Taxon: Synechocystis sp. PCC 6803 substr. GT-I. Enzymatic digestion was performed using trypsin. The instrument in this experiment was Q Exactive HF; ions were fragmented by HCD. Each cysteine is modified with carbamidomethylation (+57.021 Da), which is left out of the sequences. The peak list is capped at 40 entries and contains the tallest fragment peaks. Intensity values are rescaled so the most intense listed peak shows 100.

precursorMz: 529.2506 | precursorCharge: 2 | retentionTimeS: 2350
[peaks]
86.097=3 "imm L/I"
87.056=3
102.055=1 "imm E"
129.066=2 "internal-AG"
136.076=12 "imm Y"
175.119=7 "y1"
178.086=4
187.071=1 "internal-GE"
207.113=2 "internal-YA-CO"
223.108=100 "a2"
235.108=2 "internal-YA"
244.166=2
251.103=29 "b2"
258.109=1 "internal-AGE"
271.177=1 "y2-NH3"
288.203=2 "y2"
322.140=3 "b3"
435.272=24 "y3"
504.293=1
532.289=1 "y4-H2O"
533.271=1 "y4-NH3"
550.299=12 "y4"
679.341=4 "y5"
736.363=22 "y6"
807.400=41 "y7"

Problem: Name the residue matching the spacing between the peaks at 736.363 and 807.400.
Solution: The two peaks differ by 71.037; this matches alanine (A), residue mass 71.037.

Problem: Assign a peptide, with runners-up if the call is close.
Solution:
  SYAGEN(deam)FLR: 99%